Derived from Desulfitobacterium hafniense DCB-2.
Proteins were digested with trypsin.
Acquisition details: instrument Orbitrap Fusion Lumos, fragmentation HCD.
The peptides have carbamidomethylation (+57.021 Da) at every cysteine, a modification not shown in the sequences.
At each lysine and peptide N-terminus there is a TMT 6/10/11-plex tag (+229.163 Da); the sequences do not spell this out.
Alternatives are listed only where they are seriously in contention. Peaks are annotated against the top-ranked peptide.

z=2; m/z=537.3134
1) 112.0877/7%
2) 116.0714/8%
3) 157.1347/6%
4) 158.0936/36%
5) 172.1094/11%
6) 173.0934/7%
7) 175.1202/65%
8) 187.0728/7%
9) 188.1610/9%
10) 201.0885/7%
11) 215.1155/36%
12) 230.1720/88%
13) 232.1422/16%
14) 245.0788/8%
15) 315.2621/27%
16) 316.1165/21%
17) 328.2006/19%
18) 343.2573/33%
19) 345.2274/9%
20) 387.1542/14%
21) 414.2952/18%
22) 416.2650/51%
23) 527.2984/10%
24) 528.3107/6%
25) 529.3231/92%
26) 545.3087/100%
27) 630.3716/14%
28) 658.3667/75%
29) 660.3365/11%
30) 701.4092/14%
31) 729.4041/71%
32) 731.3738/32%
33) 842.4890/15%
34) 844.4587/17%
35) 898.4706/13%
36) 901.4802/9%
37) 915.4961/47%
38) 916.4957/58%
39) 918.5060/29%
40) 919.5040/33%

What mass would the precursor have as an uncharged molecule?
(m/z − 1.00728) × 2 = 1072.612 Da.

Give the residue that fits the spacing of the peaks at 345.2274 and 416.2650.
The spacing comes out at 71.0376. That corresponds to alanine (A), residue mass 71.0371.

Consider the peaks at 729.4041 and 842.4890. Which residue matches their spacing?
The step is 113.0849; leucine or isoleucine (L/I) has residue mass 113.0841 and matches it.

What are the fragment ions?
175.1202 -> y1 | 232.1422 -> y2 | 345.2274 -> y3 | 416.2650 -> y4 | 545.3087 -> y5 | 660.3365 -> y6 | 731.3738 -> y7 | 343.2573 -> b1 | 414.2952 -> b2 | 529.3231 -> b3 | 658.3667 -> b4 | 729.4041 -> b5 | 842.4890 -> b6 | 158.0936 -> y1-NH3 | 215.1155 -> y2-NH3 | 328.2006 -> y3-NH3 | 527.2984 -> y5-H2O | 315.2621 -> a1 | 630.3716 -> a4 | 701.4092 -> a5 | 528.3107 -> parent-H2O(2+) | 173.0934 -> int(EA-CO) | 187.0728 -> int(AD) | 201.0885 -> int(EA) | 245.0788 -> int(DE) | 316.1165 -> int(ADE) | 387.1542 -> int(ADEA) | 112.0877 -> immonium R-NH3 | 230.1720 -> intact tag

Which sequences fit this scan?
LADEALGR
How sure: very high

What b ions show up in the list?
b1, b2, b3, b4, b5 and b6.